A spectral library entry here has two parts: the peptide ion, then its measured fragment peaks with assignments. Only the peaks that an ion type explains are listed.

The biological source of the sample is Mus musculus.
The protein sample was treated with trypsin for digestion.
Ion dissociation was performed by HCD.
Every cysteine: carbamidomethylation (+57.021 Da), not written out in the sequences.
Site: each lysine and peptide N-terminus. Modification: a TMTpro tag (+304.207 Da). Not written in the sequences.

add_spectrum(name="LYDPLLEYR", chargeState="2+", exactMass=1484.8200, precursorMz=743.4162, mz=[136.076, 158.092, 175.119, 305.214, 321.155, 338.182, 390.304, 418.299, 453.271, 581.362, 696.389, 772.436, 773.421, 790.445, 793.441, 905.469, 906.526, 1019.610, 1068.538, 1148.651], y=[4, 3, 7, 3, 4, 20, 4, 8, 2, 3, 56, 2, 2, 100, 2, 2, 6, 4, 5, 8], ion=["immonium Y", "y1-NH3+", "y1+", "tag ion", "y2-NH3+", "y2+", "a1+", "b1+", "PLLE internal", "b2+", "b3+", "y6-H2O+", "y6-NH3+", "y6+", "b4+", "y7+", "b5+", "b6+", "y8+", "b7+"])
Chance of being right: 0.99

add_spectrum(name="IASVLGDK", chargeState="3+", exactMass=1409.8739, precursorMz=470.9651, mz=[143.118, 145.061, 171.113, 173.056, 283.677, 286.139, 305.214, 390.303, 418.298, 451.320, 489.336, 548.372, 558.357, 566.347, 576.368, 605.358, 623.368, 647.441, 657.426, 675.436, 718.449, 736.453, 788.521], y=[2, 2, 6, 2, 2, 3, 7, 5, 18, 43, 15, 3, 37, 29, 67, 3, 100, 14, 27, 79, 1, 13, 3], ion=["LG-CO internal", "GD-CO internal", "LG internal", "GD internal", "y2++", "LGD internal", "tag ion", "a1+", "b1+", "y1+", "b2+", "a3+", "b3-H2O+", "y2+", "b3+", "y3-H2O+", "y3+", "a4+", "b4-H2O+", "b4+", "y4-H2O+", "y4+", "b5+"])
Chance of being right: 0.99

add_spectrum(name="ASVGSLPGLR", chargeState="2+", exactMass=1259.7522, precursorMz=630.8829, mz=[158.092, 175.119, 268.166, 305.214, 348.256, 376.252, 425.251, 442.277, 463.284, 555.361, 562.353, 619.375, 621.878, 678.408, 688.396, 699.414, 706.406, 791.497, 798.484, 801.479, 819.490, 885.516, 973.565, 1086.648], y=[12, 98, 15, 15, 13, 51, 100, 48, 28, 11, 24, 13, 54, 8, 19, 40, 67, 22, 24, 31, 100, 82, 22, 25], ion=["y1-NH3+", "y1+", "LPG internal", "tag ion", "a1+", "b1+", "y4-NH3+", "y4+", "b2+", "y5+", "b3+", "b4+", "precursor-H2O++", "a5+", "b5-H2O+", "y7+", "b5+", "a6+", "y8+", "b6-H2O+", "b6+", "y9+", "b8+", "b9+"])
Chance of being right: 0.99

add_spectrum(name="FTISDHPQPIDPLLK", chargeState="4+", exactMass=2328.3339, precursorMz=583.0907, mz=[120.081, 183.149, 211.144, 226.119, 282.706, 305.214, 326.171, 387.775, 451.320, 452.286, 503.271, 551.282, 551.797, 553.331, 564.404, 606.822, 615.826, 664.353, 666.415, 677.489, 720.894, 769.404, 774.542, 778.407, 826.934, 868.474, 883.476, 977.542, 1005.533, 1230.644], y=[2, 12, 5, 7, 6, 3, 11, 3, 87, 2, 7, 6, 2, 5, 76, 2, 51, 3, 2, 7, 11, 4, 2, 100, 17, 12, 19, 3, 16, 4], ion=["immonium F", "PI-CO internal", "PI internal", "PQ internal", "y2++", "tag ion", "PID internal", "y4++", "y1+", "b1+", "b6++", "PQPID internal", "b7++", "b2+", "y2+", "b8-H2O++", "b8++", "b9++", "b3+", "y3+", "b10++", "b11-H2O++", "y4+", "b11++", "b12++", "b5+", "b13++", "a6+", "b6+", "b8+"])
Chance of being right: 0.99